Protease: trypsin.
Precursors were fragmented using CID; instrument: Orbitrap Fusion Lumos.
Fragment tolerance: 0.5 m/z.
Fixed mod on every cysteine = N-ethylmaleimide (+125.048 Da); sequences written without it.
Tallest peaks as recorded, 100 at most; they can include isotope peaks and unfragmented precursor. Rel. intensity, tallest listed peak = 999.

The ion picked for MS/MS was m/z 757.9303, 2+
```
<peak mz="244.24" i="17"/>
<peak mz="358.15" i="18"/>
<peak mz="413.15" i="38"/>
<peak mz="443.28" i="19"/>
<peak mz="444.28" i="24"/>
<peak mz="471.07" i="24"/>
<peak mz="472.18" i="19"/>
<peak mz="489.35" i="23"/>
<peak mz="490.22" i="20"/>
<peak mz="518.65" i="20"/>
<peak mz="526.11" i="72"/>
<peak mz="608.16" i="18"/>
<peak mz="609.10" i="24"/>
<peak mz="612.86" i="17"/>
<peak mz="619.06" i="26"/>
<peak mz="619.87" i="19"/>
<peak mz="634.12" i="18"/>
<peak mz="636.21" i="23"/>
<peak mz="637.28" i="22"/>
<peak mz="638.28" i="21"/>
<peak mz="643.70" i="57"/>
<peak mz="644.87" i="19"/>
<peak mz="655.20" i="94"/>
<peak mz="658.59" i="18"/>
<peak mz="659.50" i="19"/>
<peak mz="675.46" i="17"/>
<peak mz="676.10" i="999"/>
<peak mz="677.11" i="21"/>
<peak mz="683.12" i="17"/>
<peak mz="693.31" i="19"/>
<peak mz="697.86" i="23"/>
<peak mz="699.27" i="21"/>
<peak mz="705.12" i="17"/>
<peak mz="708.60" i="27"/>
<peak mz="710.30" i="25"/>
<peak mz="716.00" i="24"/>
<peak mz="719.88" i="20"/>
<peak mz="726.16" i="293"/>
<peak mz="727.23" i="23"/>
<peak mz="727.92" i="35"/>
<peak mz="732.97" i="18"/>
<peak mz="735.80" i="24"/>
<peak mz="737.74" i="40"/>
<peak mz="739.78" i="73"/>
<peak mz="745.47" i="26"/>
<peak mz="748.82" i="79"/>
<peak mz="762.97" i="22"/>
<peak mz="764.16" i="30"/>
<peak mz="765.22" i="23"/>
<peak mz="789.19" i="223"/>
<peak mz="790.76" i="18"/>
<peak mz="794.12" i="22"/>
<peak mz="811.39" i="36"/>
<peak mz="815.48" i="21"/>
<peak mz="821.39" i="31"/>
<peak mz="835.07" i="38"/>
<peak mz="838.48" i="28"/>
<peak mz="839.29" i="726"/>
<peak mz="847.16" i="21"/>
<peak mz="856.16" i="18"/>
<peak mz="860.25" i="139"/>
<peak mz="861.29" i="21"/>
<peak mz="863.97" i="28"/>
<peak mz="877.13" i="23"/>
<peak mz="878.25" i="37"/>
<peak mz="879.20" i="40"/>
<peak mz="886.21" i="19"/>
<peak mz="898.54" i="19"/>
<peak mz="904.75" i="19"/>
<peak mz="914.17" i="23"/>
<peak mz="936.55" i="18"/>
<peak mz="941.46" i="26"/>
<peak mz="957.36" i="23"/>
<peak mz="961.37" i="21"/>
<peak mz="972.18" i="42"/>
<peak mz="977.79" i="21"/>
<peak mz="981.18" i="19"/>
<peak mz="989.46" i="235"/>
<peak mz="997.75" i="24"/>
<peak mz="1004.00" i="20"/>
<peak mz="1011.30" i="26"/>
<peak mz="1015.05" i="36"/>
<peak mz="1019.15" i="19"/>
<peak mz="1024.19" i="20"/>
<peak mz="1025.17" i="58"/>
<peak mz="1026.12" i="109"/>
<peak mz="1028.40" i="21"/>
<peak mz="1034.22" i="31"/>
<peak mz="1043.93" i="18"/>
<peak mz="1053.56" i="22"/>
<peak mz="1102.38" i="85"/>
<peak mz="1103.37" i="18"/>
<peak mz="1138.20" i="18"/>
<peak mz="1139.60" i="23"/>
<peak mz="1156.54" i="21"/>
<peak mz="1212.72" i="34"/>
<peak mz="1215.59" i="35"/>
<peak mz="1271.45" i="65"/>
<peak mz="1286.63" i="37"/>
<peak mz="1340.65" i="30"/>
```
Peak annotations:
| m/z | ion |
|---|---|
| 413.15 | b4 |
| 526.11 | b5 |
| 655.20 | b6 |
| 676.10 | y5 |
| 677.11 | y5 isotope |
| 726.16 | b7 |
| 727.23 | b7 isotope |
| 789.19 | y6 |
| 821.39 | b8-H2O |
| 839.29 | b8 |
| 860.25 | y7 |
| 861.29 | y7 isotope |
| 989.46 | y8 |
| 1102.38 | y9 |
| 1103.37 | y9 isotope |
| 1215.59 | y10 |
| 1340.65 | b12 |
Best candidate: AQ(deam)VLIEALPYIQR, 95%
Mods: deamidation on Q2; Formula: C70H115N17O20; Calculated monoisotopic mass: 1513.8504 Da; Precursor error: -2.9 ppm; Matched intensity: 58%; Observed mass: 1513.846 Da; Residues whose order the peaks leave open: A1-V3, P9-Q12